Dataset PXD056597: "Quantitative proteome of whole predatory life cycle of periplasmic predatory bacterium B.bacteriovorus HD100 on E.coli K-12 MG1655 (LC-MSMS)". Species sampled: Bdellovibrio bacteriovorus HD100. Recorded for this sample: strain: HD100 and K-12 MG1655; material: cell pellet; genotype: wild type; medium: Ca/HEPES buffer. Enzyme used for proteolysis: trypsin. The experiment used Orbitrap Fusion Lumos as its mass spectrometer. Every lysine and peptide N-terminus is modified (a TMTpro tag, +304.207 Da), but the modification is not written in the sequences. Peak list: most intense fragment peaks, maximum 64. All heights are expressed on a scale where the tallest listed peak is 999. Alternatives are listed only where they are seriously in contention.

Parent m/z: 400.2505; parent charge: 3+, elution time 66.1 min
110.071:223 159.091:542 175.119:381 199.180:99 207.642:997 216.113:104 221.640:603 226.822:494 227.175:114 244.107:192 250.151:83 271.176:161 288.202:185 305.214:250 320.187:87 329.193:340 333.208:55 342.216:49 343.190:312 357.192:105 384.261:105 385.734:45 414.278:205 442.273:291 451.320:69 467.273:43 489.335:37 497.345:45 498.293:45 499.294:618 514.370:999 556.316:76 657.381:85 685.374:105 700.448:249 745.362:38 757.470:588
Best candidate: HGWILLR (98%)
Modified residues: only the fixed ones | Molecular formula: C51[13C]7H92N14[15N]2O11 | Theoretical neutral mass: 1197.7307 Da | Cleavages seen: 5 of 6 | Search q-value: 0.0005 | Species: Bdellovibrio bacteriovorus
Marked peaks:
175.119: y1
288.202: y2
514.370: y4
700.448: y5
757.470: y6
442.273: b1
221.640: b1^2
499.294: b2
250.151: b2^2
685.374: b3
343.190: b3^2
271.176: y2-NH3
384.261: y3-NH3
497.345: y4-NH3
342.216: y5-NH3^2
414.278: a1
657.381: a3
199.180: internal IL-CO
216.113: internal GW-CO
227.175: internal IL
244.107: internal GW
357.192: internal GWI
110.071: imm H
159.091: imm W
305.214: whole tag